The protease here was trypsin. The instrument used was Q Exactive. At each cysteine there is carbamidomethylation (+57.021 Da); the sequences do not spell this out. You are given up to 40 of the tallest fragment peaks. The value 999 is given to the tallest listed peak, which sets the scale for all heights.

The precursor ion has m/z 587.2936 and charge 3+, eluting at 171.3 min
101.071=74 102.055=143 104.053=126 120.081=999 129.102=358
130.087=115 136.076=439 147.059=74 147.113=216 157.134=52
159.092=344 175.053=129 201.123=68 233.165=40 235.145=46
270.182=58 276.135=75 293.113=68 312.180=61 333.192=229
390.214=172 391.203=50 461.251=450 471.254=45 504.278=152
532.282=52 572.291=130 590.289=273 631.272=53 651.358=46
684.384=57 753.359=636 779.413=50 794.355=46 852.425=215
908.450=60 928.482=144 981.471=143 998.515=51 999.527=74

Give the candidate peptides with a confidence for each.
1. FKDIFQEVYEAGWK, 0.99

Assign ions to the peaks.
101.071 is Imm-Q | 102.055 is Imm-E | 120.081 is Imm-F | 129.102 is y1-H2O | 130.087 is y1-NH3 | 136.076 is Imm-Y | 147.113 is y1 | 159.092 is Imm-W | 276.135 is internal FQ | 293.113 is internal YE | 333.192 is y2 | 390.214 is y3 | 391.203 is b3 | 461.251 is y4 | 504.278 is b4 | 572.291 is y5-H2O | 590.289 is y5 | 651.358 is b5 | 753.359 is y6 | 779.413 is b6 | 852.425 is y7 | 908.450 is b7 | 981.471 is y8

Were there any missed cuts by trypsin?
Count: 1. Location: after K2.

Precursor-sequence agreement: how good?
Computed m/z 587.2945, giving -1.6 ppm error.

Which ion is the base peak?
The ion at m/z 120.081 is Imm-F, corresponding to the immonium ion of phenylalanine.

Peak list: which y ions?
y1, y2, y3, y4, y5, y6, y7 and y8.